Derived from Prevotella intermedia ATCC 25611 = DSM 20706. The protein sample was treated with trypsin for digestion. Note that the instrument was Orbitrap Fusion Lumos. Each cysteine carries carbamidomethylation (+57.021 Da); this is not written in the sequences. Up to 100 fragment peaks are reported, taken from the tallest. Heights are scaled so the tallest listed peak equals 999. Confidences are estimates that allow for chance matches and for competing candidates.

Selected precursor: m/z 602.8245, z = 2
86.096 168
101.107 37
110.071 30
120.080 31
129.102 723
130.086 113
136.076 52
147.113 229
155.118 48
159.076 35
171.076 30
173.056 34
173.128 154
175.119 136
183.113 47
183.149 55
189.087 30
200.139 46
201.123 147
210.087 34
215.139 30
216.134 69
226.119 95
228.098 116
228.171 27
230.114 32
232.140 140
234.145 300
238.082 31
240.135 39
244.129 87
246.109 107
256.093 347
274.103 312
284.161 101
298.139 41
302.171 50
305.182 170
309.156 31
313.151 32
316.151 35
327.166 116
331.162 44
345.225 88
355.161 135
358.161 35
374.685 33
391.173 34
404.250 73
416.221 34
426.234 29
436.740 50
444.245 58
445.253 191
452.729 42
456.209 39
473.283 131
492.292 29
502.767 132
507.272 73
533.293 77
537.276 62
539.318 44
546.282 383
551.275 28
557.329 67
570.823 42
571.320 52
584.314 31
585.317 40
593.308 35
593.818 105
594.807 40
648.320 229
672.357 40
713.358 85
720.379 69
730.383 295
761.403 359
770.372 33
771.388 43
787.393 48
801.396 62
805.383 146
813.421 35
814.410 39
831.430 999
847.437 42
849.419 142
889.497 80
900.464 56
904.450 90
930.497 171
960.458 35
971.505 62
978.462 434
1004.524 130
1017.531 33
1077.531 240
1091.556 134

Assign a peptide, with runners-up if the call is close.
LSDKLDEVASK
Confidence: 0.99

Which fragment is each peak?
147.113 y1 | 234.145 y2 | 305.182 y3 | 404.250 y4 | 533.293 y5 | 648.320 y6 | 761.403 y7 | 889.497 y8 | 445.253 y8²⁺ | 1004.524 y9 | 502.767 y9²⁺ | 1091.556 y10 | 546.282 y10²⁺ | 201.123 b2 | 316.151 b3 | 444.245 b4 | 557.329 b5 | 672.357 b6 | 801.396 b7 | 900.464 b8 | 971.505 b9 | 129.102 y1-H2O | 130.086 y1-NH3 | 216.134 y2-H2O | 436.740 y8-NH3²⁺ | 537.276 y10-H2O²⁺ | 183.113 b2-H2O | 298.139 b3-H2O | 426.234 b4-H2O | 539.318 b5-H2O | 173.128 a2 | 593.818 parent-H2O²⁺ | 313.151 int SDK-H2O | 331.162 int SDK | 358.161 int LDE | 86.096 L/I immonium | 101.107 K immonium
Probable co-eluting peptide: KVEENNFGIR (2+), giving 175.119 y1 | 228.171 b2 | 345.225 y3 | 492.292 y4 | 720.379 y6 | 849.419 y7 | 978.462 y8 | 1077.531 y9